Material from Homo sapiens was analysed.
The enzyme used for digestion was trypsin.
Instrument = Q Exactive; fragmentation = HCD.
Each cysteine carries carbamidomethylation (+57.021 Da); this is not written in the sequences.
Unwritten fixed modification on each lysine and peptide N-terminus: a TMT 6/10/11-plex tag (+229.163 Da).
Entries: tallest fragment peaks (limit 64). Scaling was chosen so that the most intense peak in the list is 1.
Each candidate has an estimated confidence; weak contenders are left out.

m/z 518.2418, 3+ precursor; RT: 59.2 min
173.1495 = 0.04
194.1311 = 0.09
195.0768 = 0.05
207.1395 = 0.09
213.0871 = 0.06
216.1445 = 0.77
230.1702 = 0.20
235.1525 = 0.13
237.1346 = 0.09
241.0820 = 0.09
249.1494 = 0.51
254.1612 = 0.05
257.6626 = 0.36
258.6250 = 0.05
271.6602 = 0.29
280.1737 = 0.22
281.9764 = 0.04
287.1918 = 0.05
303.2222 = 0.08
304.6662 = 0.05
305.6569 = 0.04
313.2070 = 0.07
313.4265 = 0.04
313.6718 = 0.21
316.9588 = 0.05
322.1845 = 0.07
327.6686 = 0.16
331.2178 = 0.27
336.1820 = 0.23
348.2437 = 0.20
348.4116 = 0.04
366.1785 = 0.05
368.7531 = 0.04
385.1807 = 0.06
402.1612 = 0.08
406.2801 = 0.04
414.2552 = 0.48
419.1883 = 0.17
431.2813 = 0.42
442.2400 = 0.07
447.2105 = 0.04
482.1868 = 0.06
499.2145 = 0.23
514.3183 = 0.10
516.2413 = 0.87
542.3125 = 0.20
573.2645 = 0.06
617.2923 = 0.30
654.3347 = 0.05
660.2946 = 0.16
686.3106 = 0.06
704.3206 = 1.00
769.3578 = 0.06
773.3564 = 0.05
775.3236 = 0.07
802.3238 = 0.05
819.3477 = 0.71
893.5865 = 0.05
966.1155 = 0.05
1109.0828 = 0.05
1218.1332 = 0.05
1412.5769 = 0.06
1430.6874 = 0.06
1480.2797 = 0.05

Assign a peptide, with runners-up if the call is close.
TM(ox)QENSTPRED
Match confidence: 99%

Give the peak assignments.
419.1883 -> y3; 516.2413 -> y4; 258.6250 -> y4²⁺; 617.2923 -> y5; 704.3206 -> y6; 331.2178 -> b1; 402.1612 -> y3-NH3; 499.2145 -> y4-NH3; 686.3106 -> y6-H2O; 414.2552 -> b2-CH4SO; 542.3125 -> b3-CH4SO; 303.2222 -> a1; 442.2400 -> int. STPR; 230.1702 -> cleaved tag

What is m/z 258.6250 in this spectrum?
m/z 258.6250 is labelled y4²⁺, which refers to the last 4 residues (PRED), charge 2+.

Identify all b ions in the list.
b1.

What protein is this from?
Complement C1s subcomponent (C1S, P09871), residues 678 to 688.

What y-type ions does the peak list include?
y3, y4, y5 and y6.